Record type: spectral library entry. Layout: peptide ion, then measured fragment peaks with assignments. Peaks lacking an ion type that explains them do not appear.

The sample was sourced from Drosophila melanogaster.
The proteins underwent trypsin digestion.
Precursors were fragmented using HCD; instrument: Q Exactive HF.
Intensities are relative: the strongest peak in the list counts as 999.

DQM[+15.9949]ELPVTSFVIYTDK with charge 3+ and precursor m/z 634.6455
[136.076, 184] imm(Y)
[147.114, 183] y(1)
[169.134, 172] PV-CO internal
[185.166, 165] VI-CO internal
[197.130, 105] PV internal
[207.114, 201] SF-CO internal
[213.160, 117] VI internal
[219.150, 115] FV-CO internal
[227.067, 103] b(2)-NH3
[235.108, 108] SF internal
[244.094, 146] b(2)
[247.146, 74] FV internal
[262.141, 240] y(2)
[277.086, 181] M[+15.9949]E internal
[334.178, 132] SFV internal
[345.179, 108] y(3)-H2O
[363.186, 549] y(3)
[390.170, 233] M[+15.9949]EL internal
[391.125, 163] b(3)
[508.240, 193] y(4)-H2O
[520.169, 648] b(4)
[526.250, 749] y(4)
[615.246, 185] b(5)-H2O
[621.322, 134] y(5)-H2O
[626.328, 232] y(11)-H2O++
[639.337, 999] y(5)
[730.313, 267] b(6)
[738.403, 843] y(6)
[829.375, 163] b(7)
[885.475, 497] y(7)
[972.504, 412] y(8)
[1073.551, 583] y(9)
Confidence: 0.99

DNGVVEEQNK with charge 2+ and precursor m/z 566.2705
[147.113, 292] y(1)
[230.078, 268] b(2)
[287.100, 463] b(3)
[369.143, 200] b(4)-NH3
[647.305, 383] y(5)
[746.373, 999] y(6)
[902.449, 312] y(8)
Confidence: 0.99